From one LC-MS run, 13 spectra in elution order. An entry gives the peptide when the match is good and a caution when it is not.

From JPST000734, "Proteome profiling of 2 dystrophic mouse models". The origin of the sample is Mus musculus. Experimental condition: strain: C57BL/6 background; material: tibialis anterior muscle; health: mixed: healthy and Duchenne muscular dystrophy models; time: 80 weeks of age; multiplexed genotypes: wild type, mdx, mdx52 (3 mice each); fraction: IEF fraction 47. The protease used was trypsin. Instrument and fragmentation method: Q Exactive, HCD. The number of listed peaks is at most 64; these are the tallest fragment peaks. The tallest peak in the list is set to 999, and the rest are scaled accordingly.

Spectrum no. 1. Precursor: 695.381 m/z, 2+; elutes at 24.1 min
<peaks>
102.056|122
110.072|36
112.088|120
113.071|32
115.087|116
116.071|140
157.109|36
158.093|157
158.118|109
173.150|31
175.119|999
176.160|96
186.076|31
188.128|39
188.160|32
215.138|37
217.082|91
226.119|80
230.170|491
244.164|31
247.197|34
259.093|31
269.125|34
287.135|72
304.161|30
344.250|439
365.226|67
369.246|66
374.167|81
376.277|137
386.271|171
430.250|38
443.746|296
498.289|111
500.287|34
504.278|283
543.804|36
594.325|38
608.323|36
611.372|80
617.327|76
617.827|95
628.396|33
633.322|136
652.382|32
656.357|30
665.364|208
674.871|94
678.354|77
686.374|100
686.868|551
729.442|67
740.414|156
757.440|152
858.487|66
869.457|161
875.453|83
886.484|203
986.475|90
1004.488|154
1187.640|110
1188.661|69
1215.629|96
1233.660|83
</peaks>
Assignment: (tmt)-RELEELSER
Confidence: low, 50%
Other candidates: (tmt)-RELEEISER (low, 50%)
Leucine and isoleucine cannot be told apart here.
What each peak is for the leading candidate: 175.119 (y1), 304.161 (y2), 504.278 (y4), 633.322 (y5), 875.453 (y7), 1004.488 (y8), 386.271 (b1), 628.396 (b3), 757.440 (b4), 886.484 (b5), 443.746 (b5++), 500.287 (b6++), 543.804 (b7++), 1215.629 (b8), 608.323 (b8++), 157.109 (y1-H2O), 158.093 (y1-NH3), 287.135 (y2-NH3), 374.167 (y3-NH3), 986.475 (y8-H2O), 498.289 (b2-NH3), 611.372 (b3-NH3), 740.414 (b4-NH3), 869.457 (b5-NH3), 729.442 (a4), 858.487 (a5), 1187.640 (a8), 686.374 (parent-H2O++), 686.868 (parent-NH3++), 217.082 (SE internal), 259.093 (EE internal), 102.056 (imm(E)), 112.088 (imm(R-NH3)), 230.170 (intact tag)

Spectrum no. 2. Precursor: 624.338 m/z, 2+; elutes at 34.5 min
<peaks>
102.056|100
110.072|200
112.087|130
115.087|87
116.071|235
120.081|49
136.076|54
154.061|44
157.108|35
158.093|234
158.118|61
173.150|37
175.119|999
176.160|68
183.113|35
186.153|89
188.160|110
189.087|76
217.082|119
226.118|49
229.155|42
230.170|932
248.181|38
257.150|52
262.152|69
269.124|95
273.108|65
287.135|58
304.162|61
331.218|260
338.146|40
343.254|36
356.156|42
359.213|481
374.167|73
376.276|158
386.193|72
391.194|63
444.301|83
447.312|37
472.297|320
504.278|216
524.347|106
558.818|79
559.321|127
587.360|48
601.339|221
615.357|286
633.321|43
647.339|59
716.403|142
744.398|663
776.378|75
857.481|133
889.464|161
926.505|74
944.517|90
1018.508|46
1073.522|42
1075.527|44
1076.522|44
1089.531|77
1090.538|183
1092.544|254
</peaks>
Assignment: (tmt)-ELE(me)EISER
Confidence: very low, 30%
Other candidates: (tmt)-ELE(me)ELSER (very low, 30%); (tmt)-ELEE(me)ISER (very low, 25%)
What each peak is for the leading candidate: 175.119 (y1), 304.162 (y2), 391.194 (y3), 504.278 (y4), 633.321 (y5), 776.378 (y6), 889.464 (y7), 359.213 (b1), 472.297 (b2), 615.357 (b3), 744.398 (b4), 857.481 (b5), 944.517 (b6), 157.108 (y1-H2O), 158.093 (y1-NH3), 287.135 (y2-NH3), 374.167 (y3-NH3), 926.505 (b6-H2O), 331.218 (a1), 444.301 (a2), 587.360 (a3), 716.403 (a4), 189.087 (SE-CO internal), 217.082 (SE internal), 229.155 (LE(me)-CO internal), 257.150 (LE(me) internal), 273.108 (E(me)E internal), 386.193 (LE(me)E internal), 102.056 (imm(E)), 112.087 (imm(R-NH3)), 230.170 (intact tag)

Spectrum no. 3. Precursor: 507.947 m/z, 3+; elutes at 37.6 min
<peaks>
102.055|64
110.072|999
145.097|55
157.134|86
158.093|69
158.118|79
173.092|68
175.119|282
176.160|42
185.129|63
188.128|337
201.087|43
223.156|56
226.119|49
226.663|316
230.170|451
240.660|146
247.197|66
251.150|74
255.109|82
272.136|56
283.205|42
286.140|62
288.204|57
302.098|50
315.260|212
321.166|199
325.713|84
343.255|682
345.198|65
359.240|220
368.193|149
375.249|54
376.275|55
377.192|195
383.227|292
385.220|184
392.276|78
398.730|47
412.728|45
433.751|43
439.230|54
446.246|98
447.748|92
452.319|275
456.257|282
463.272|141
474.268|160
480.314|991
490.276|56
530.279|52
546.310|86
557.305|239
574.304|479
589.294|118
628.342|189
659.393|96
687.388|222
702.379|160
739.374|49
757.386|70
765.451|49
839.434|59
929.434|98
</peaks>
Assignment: (tmt)-LHIGDEATALD(-h2o)R
Confidence: high, 90%
Chemical formula: C63[13C]4H109N18[15N]O21
Theoretical neutral mass: 1520.8150 Da
What each peak is: 175.119 (y1), 272.136 (y2), 385.220 (y3), 456.257 (y4), 557.305 (y5), 628.342 (y6), 757.386 (y7), 929.434 (y9), 343.255 (b1), 480.314 (b2), 240.660 (b2++), 325.713 (b4++), 765.451 (b5), 383.227 (b5++), 447.748 (b6++), 158.093 (y1-NH3), 255.109 (y2-NH3), 368.193 (y3-NH3), 439.230 (y4-NH3), 739.374 (y7-H2O), 315.260 (a1), 452.319 (a2), 145.097 (AT-CO internal), 157.134 (AL-CO internal), 173.092 (AT internal), 185.129 (AL internal), 201.087 (EA internal), 223.156 (HI-CO internal), 251.150 (HI internal), 286.140 (IGD internal), 302.098 (GDE internal), 102.055 (imm(E)), 110.072 (imm(H)), 230.170 (intact tag)

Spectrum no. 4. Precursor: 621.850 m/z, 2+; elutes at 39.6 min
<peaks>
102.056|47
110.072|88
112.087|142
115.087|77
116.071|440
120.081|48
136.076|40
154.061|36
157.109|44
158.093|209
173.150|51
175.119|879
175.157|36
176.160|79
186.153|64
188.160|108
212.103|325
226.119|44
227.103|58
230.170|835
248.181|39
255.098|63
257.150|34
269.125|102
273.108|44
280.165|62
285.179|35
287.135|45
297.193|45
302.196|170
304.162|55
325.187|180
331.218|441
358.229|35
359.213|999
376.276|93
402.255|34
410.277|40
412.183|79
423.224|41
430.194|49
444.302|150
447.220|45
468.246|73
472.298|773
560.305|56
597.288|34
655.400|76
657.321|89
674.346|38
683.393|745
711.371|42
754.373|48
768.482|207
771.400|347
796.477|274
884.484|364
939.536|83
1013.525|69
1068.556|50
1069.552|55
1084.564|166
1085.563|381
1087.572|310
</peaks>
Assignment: (tmt)-ELPNIE(me)ER
Confidence: high, 90%
Chemical formula: C51[13C]4H92N13[15N]O18
Theoretical neutral mass: 1241.6819 Da
What each peak is: 175.119 (y1), 304.162 (y2), 447.220 (y3), 560.305 (y4), 674.346 (y5), 771.400 (y6), 884.484 (y7), 359.213 (b1), 472.298 (b2), 683.393 (b4), 796.477 (b5), 939.536 (b6), 157.109 (y1-H2O), 158.093 (y1-NH3), 287.135 (y2-NH3), 430.194 (y3-NH3), 657.321 (y5-NH3), 754.373 (y6-NH3), 331.218 (a1), 444.302 (a2), 655.400 (a4), 768.482 (a5), 212.103 (PN internal), 255.098 (E(me)E-H2O internal), 257.150 (IE(me) internal), 273.108 (E(me)E internal), 325.187 (LPN internal), 468.246 (PNIE(me) internal), 597.288 (PNIE(me)E internal), 102.056 (imm(E)), 112.087 (imm(R-NH3)), 230.170 (intact tag)

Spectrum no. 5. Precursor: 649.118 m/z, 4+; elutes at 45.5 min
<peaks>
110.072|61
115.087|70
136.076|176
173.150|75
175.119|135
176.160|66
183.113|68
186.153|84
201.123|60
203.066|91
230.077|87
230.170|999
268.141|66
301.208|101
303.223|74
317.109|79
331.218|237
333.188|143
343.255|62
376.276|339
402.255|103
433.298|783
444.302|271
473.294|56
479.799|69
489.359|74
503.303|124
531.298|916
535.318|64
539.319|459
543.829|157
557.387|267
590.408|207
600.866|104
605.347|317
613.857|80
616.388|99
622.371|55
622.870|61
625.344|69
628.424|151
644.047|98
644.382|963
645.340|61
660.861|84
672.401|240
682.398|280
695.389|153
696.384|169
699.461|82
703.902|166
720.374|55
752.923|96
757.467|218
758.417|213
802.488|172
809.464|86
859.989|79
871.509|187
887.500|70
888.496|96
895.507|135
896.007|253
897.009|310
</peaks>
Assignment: (tmt)-ATEILSDNIYRQ(deam)RPDTLK(tmt) via the M+1 peak
Confidence: moderate, 75%
Other candidates: (tmt)-ATEILSDN(deam)IYRQRPDTLK(tmt) via the M+1 peak (very low, 10%)
What each peak is for the leading candidate: 376.276 (y1), 489.359 (y2), 590.408 (y3), 802.488 (y5), 479.799 (y6++), 622.371 (y8++), 703.902 (y9++), 301.208 (b1), 402.255 (b2), 531.298 (b3), 644.382 (b4), 757.467 (b5), 535.318 (y7-H2O++), 613.857 (y8-NH3++), 695.389 (y9-NH3++), 503.303 (a3), 616.388 (a4), 317.109 (SDN internal), 136.076 (imm(Y)), 230.170 (intact tag), 622.870 (y8++ isotope)

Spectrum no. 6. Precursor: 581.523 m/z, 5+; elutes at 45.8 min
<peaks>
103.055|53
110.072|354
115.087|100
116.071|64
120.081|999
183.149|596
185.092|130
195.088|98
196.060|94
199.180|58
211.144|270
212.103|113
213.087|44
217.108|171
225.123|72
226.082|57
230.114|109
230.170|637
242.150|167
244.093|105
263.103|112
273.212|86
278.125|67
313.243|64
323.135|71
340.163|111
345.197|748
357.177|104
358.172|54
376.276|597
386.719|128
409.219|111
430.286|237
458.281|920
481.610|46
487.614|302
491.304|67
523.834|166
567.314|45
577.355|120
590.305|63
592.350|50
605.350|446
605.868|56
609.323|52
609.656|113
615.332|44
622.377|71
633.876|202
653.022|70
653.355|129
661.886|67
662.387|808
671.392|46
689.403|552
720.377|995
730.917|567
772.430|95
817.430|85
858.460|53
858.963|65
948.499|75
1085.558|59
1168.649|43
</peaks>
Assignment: (tmt)-DLFDPIIQ(deam)DRHGGYK(tmt)PTDK(tmt)
Confidence: moderate, 75%
Other candidates: (tmt)-DLFDPIIQDRHGGYK(tmt)PTDK(tmt) via the M+1 peak (very low, 15%)
Either deamidation, or the instrument picked a heavier isotope.
What each peak is for the leading candidate: 376.276 (y1), 491.304 (y2), 592.350 (y3), 689.403 (y4), 523.834 (y5++), 633.876 (y7++), 662.387 (y8++), 730.917 (y9++), 487.614 (y9+++), 345.197 (b1), 458.281 (b2), 605.350 (b3), 720.377 (b4), 817.430 (b5), 671.392 (y4-H2O), 430.286 (a2), 577.355 (a3), 183.149 (PI-CO internal), 185.092 (DP-CO internal), 195.088 (HG internal), 211.144 (PI internal), 213.087 (DP internal), 263.103 (FD internal), 110.072 (imm(H)), 120.081 (imm(F)), 230.170 (intact tag)

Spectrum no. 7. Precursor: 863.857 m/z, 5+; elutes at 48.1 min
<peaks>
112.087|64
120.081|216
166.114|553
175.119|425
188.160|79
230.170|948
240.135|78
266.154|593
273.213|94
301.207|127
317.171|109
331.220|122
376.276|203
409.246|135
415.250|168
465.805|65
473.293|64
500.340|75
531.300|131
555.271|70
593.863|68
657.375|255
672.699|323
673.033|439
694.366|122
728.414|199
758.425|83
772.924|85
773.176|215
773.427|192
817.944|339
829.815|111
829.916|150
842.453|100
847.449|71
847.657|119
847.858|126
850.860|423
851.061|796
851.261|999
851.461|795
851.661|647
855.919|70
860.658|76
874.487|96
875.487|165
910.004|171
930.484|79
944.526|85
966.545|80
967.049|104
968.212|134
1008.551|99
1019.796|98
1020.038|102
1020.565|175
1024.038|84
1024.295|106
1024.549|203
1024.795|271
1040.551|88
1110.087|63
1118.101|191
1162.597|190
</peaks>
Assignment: (tmt)-ANLEAFTADK(tmt)DIAITSDK(tmt)PAAAVGM(ox)AGSFTDAERR via the M+1 peak
Confidence: high, 85%
Other candidates: (tmt)-ANLEAFTADK(tmt)DIAITSDK(tmt)P(ox)AAAVGMAGSFTDAERR via the M+1 peak (very low, 15%)
The peaks do not settle the modification site.
Chemical formula: C178[13C]12H308N47[15N]3O61S
Theoretical neutral mass: 4313.2570 Da
What each peak is for the leading candidate: 175.119 (y1), 331.220 (y2), 166.114 (y2++), 531.300 (y4), 266.154 (y4++), 555.271 (y10++), 1040.551 (y18++), 301.207 (b1), 415.250 (b2), 657.375 (b4), 728.414 (b5), 875.487 (b6), 1162.597 (b9), 817.944 (b11++), 874.487 (b12++), 910.004 (b13++), 966.545 (b14++), 1118.101 (b17++), 944.526 (b21+++), 968.212 (b22+++), 1008.551 (b15-NH3++), 273.213 (a1), 500.340 (a3), 850.860 (parent-CH4SO^5), 240.135 (PAA internal), 112.087 (imm(R-NH3)), 120.081 (imm(F)), 230.170 (intact tag), 851.061 (parent-CH4SO^5 isotope), 851.261 (parent-CH4SO^5 2nd isotope), 851.461 (parent-CH4SO^5 3rd isotope), 967.049 (b14++ isotope)

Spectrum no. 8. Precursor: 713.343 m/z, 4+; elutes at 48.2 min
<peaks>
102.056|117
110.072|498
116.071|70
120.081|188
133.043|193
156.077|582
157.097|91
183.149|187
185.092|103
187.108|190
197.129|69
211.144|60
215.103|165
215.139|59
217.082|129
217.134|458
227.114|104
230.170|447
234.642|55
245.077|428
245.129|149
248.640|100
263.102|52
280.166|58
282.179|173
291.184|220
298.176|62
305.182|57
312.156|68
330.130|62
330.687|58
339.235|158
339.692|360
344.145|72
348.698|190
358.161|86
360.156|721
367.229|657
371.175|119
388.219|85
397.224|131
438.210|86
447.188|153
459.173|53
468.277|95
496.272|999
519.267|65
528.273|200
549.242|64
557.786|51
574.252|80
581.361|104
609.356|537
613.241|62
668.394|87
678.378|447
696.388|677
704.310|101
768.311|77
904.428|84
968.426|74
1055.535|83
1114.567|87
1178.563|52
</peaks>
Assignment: no peptide assigned

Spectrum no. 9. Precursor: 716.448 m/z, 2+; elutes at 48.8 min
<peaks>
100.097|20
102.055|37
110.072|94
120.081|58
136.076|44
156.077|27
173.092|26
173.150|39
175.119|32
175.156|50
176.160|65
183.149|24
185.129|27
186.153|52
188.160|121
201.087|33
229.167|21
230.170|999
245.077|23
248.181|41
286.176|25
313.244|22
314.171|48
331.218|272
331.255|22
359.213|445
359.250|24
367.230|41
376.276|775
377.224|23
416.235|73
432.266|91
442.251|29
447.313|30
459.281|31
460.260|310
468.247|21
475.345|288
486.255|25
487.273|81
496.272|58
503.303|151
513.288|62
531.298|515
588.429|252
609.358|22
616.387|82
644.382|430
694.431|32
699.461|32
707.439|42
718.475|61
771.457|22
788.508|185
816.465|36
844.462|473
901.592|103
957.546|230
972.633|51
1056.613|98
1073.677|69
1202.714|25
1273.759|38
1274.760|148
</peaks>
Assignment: (tmt)-Q(deam)TALAELVK(tmt)
Confidence: very high, 99%
Chemical formula: C59[13C]8H116N12[15N]2O19
Theoretical neutral mass: 1430.8750 Da
What each peak is: 376.276 (y1), 475.345 (y2), 588.429 (y3), 788.508 (y5), 901.592 (y6), 972.633 (y7), 1073.677 (y8), 359.213 (b1), 460.260 (b2), 531.298 (b3), 644.382 (b4), 844.462 (b6), 957.546 (b7), 1056.613 (b8), 359.250 (y1-NH3), 699.461 (y4-H2O), 442.251 (b2-H2O), 513.288 (b3-H2O), 331.218 (a1), 432.266 (a2), 503.303 (a3), 616.387 (a4), 816.465 (a6), 707.439 (parent-H2O++), 173.092 (TA internal), 185.129 (AL internal), 201.087 (AE internal), 286.176 (TAL internal), 314.171 (LAE internal), 102.055 (imm(E)), 230.170 (intact tag)

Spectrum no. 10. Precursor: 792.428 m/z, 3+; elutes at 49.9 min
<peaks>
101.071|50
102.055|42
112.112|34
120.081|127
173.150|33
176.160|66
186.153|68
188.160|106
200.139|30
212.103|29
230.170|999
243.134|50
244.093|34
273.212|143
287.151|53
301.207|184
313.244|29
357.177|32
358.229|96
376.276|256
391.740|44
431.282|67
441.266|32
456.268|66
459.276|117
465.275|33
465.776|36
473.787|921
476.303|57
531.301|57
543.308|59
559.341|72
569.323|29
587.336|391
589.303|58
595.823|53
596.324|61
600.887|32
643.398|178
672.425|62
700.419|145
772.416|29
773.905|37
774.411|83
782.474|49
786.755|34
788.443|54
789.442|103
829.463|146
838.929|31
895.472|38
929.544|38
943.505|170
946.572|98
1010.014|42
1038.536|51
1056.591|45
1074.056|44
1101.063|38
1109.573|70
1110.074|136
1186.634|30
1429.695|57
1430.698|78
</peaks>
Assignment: (tmt)-AGTQIENIEEDFRN(-nh3)GLK(tmt)
Confidence: moderate, 70%
What each peak is: 376.276 (y1), 643.398 (y4), 946.572 (y6), 473.787 (y6++), 531.301 (y7++), 595.823 (y8++), 773.905 (y11++), 301.207 (b1), 358.229 (b2), 459.276 (b3), 587.336 (b4), 700.419 (b5), 829.463 (b6), 943.505 (b7), 1056.591 (b8), 1429.695 (b11), 782.474 (y5-NH3), 391.740 (y5-NH3++), 929.544 (y6-NH3), 465.275 (y6-NH3++), 441.266 (b3-H2O), 569.323 (b4-H2O), 273.212 (a1), 431.282 (a3), 559.341 (a4), 672.425 (a5), 786.755 (parent-NH3+++), 243.134 (IE internal), 244.093 (EN internal), 357.177 (IEN internal), 101.071 (imm(Q)), 102.055 (imm(E)), 120.081 (imm(F)), 230.170 (intact tag), 465.776 (y6-NH3++ isotope), 596.324 (y8++ isotope), 1430.698 (b11 isotope)

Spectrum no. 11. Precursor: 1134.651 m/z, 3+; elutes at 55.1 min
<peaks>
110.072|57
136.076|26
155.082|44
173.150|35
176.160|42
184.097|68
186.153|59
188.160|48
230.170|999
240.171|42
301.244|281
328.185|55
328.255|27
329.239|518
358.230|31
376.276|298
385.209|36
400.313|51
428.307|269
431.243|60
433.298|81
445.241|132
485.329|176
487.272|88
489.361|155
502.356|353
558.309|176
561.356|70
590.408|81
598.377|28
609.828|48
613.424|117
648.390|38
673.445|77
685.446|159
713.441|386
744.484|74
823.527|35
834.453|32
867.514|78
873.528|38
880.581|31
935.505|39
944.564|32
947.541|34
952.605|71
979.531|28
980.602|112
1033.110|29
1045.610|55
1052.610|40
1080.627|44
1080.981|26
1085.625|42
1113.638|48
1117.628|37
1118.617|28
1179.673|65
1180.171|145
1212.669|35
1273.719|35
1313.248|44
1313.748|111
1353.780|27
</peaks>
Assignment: (tmt)-VVGK(succ)PGIPTGPIK(tmt)FDEVTAEAM(ox)TLK(tmt)
Confidence: very low, 35%
What each peak is: 376.276 (y1), 489.361 (y2), 590.408 (y3), 329.239 (b1), 428.307 (b2), 485.329 (b3), 713.441 (b4), 867.514 (b6), 980.602 (b7), 1033.110 (b15++), 673.445 (y4-CH4SO), 744.484 (y5-CH4SO), 873.528 (y6-CH4SO), 944.564 (y7-CH4SO), 1045.610 (y8-CH4SO), 1273.719 (y10-CH4SO), 301.244 (a1), 400.313 (a2), 685.446 (a4), 952.605 (a7), 385.209 (VGK(succ) internal), 823.527 (PTGPIK(tmt) internal), 230.170 (intact tag)

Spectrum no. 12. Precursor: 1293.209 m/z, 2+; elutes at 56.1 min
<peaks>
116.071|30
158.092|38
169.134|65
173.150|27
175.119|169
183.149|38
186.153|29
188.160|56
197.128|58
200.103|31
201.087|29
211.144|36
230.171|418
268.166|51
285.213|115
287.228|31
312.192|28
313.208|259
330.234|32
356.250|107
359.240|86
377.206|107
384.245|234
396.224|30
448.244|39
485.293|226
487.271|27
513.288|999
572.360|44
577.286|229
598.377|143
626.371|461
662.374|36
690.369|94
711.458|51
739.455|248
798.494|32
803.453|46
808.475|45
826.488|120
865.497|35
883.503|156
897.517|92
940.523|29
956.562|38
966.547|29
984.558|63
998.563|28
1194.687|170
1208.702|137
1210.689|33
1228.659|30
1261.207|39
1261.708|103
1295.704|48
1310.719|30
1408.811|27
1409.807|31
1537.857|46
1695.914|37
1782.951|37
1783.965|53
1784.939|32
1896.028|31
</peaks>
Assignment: (tmt)-M(ox)AEILSGTETVPLTPVAQE(me)ALR
Confidence: moderate, 70%
What each peak is: 175.119 (y1), 359.240 (y3), 897.517 (y8), 998.563 (y9), 1208.702 (y11), 1408.811 (y13), 1537.857 (y14), 1695.914 (y16), 1782.951 (y17), 1896.028 (y18), 377.206 (b1), 448.244 (b2), 577.286 (b3), 690.369 (b4), 803.453 (b5), 158.092 (y1-NH3), 384.245 (b2-CH4SO), 513.288 (b3-CH4SO), 626.371 (b4-CH4SO), 739.455 (b5-CH4SO), 826.488 (b6-CH4SO), 883.503 (b7-CH4SO), 984.558 (b8-CH4SO), 662.374 (a4), 1261.207 (parent-CH4SO++), 230.171 (intact tag), 1261.708 (parent-CH4SO++ isotope), 1409.807 (y13 isotope), 1783.965 (y17 isotope)

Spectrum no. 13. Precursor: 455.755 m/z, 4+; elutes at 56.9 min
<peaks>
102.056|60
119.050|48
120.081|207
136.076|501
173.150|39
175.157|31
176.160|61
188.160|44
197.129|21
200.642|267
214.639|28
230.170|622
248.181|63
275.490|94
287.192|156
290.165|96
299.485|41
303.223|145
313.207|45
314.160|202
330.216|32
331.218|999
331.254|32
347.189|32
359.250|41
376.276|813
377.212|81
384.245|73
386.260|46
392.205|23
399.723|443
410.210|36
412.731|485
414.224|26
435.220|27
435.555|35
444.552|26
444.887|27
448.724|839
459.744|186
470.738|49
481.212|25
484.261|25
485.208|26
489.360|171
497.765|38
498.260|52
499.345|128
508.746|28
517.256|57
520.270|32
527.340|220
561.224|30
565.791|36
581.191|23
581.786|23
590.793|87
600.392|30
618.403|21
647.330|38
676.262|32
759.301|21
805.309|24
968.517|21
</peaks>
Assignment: unidentified